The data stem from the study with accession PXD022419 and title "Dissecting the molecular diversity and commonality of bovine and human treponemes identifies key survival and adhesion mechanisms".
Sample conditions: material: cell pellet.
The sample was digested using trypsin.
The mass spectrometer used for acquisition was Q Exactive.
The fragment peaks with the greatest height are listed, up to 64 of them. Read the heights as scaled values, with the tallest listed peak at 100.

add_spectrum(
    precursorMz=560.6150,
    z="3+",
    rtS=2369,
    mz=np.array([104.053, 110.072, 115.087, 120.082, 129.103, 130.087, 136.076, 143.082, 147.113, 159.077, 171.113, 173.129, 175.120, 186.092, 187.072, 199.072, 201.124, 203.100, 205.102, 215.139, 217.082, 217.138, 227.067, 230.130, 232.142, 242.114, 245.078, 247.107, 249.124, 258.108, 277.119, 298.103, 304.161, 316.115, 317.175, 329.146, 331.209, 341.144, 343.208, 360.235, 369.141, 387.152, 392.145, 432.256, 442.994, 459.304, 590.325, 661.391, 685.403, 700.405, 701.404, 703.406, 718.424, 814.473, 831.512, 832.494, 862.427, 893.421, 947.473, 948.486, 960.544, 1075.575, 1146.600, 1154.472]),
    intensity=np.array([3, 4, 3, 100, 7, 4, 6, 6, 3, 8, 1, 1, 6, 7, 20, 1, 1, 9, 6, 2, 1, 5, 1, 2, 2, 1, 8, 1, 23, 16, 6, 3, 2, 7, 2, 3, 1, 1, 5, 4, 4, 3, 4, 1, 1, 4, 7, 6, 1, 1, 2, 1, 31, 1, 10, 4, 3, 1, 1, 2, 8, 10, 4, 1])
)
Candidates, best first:
1. FEDAAADELGTTVGRK | 99%
Chemical formula: C71H114N20O27
Error: +4.1 ppm
Matched intensity: 78%
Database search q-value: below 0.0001
Protein: DEAD/DEAH box helicase (FUT82_12490, A0AAE6M970)
Neutral mass: 1678.823 Da
Peaks accounted for: int. AA-CO at 115.09 | imm(F) at 120.08 | y(1)-H2O at 129.10 | y(1)-NH3 at 130.09 | int. AA at 143.08 | y(1) at 147.11 | int. GT at 159.08 | int. LG at 171.11 | int. TV-CO at 173.13 | int. DA at 187.07 | int. TV at 201.12 | int. ED-CO at 217.08 | int. ED-H2O at 227.07 | int. ED at 245.08 | a(2) at 249.12 | int. DAA at 258.11 | b(2) at 277.12 | int. EDA-H2O at 298.10 | int. EDA at 316.12 | int. DAAA at 329.15 | y(6)(2+) at 331.21 | y(3)-NH3 at 343.21 | y(3) at 360.24 | int. EDAA at 387.15 | b(3) at 392.15 | y(4) at 459.30 | y(6) at 661.39 | y(7)-H2O at 700.41 | y(7)-NH3 at 701.40 | y(7) at 718.42 | y(8)-NH3 at 814.47 | y(8) at 831.51 | y(9) at 960.54 | y(10) at 1075.58 | y(11) at 1146.60